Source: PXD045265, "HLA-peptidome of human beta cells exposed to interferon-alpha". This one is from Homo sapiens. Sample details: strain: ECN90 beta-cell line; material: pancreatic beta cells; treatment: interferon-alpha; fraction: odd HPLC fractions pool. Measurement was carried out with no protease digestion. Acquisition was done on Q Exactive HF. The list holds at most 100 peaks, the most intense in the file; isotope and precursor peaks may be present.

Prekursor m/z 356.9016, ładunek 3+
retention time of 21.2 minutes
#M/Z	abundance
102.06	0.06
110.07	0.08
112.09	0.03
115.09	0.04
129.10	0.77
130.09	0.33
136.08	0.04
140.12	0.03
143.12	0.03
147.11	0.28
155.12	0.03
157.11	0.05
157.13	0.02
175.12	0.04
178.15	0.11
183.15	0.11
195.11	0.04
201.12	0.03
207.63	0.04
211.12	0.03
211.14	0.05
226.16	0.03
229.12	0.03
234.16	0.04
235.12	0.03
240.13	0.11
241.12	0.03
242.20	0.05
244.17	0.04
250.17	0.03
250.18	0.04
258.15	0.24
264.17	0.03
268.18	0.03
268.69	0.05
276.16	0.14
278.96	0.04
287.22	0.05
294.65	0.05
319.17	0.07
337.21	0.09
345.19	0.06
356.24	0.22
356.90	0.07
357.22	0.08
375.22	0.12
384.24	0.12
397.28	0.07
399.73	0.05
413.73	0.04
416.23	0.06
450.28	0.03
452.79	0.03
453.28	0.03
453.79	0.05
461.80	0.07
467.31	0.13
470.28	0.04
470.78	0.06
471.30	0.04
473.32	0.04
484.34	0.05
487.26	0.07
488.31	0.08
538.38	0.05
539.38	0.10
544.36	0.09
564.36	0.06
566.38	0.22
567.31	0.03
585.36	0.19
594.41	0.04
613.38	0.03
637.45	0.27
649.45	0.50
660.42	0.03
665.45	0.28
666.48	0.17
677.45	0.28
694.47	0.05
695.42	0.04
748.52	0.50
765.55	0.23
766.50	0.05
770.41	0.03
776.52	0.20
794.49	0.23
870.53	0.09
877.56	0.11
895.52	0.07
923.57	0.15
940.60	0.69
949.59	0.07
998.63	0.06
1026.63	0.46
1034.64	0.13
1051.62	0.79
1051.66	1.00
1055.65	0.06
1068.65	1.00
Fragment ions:
147.11	y1
276.16	y2
375.22	y3
488.31	y4
585.36	y5
940.60	y8
484.34	b4
694.47	b6
397.28	b7++
461.80	b8++
129.10	y1-H2O
130.09	y1-NH3
258.15	y2-H2O
923.57	y8-NH3
467.31	b4-NH3
234.16	b4-NH3++
564.36	b5-NH3
677.45	b6-NH3
776.52	b7-NH3
452.79	b8-H2O++
453.28	b8-NH3++
666.48	a6
356.90	p+++
356.24	ARK internal
102.06	imm E
112.09	imm R-NH3
Leading candidate: KARKPLVEK (confidence 99%)
Mods: none
Formula: C48H89N15O12
Precursor mass error: +1.4 ppm
Matched intensity: 34%
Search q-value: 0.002
Protein: Transcription cofactor HES-6 (HES6, Q96HZ4)
Protein positions: 27-35
Observed mass: 1067.683 Da
Order not fixed by the main ion series: A2-K4